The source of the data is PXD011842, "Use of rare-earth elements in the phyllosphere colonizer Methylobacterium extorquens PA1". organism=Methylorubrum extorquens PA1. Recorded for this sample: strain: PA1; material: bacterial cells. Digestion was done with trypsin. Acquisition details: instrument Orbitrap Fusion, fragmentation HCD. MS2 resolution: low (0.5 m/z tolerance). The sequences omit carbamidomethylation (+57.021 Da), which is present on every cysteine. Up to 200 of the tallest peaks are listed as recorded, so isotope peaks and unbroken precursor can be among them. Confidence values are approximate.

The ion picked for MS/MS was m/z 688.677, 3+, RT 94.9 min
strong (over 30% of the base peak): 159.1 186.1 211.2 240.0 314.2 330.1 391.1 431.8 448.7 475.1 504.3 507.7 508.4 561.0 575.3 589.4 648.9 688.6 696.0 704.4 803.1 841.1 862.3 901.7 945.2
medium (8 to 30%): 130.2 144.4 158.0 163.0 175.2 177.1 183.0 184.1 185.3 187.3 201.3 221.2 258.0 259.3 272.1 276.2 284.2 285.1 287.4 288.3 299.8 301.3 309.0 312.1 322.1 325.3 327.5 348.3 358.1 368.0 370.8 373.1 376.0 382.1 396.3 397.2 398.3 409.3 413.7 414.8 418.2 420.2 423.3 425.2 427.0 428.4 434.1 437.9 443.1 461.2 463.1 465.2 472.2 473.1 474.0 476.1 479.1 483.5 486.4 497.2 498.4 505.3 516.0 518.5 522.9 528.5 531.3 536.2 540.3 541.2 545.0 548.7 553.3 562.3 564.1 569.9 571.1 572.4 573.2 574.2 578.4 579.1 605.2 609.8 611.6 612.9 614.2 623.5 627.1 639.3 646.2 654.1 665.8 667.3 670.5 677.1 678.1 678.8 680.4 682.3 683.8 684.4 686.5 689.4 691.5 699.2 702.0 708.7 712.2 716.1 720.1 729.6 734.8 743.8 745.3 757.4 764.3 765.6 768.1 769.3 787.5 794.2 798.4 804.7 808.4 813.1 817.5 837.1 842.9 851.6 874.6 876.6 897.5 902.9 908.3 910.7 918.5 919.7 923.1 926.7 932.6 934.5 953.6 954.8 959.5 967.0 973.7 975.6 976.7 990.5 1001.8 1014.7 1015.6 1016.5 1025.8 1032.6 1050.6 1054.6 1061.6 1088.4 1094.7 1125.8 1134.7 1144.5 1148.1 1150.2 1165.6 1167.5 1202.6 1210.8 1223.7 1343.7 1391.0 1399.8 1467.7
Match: ISMCSPWTSINVLAIDEK
Estimated confidence: confident, 99%
Modifications: only the fixed ones; Molecular formula: C90H146N22O29S2; Bonds covered: 10 of 17; From protein: Amidinotransferase (gatm, A0A1S1P0T0); Neutral mass: 2063.009 Da
Assigned peaks: Imm-W 159.1; y_2 276.2; b_3-H2O 314.2; y_3 391.1; y_4 504.3; y_4 13C 505.3; y_9^2 507.7; y_5 575.3; y_7 787.5; b_7 862.3; y_8 901.7; y_16^2 932.6; b_17^2 959.5; y_9 1014.7; y_9 13C 1015.6; y_11 1202.6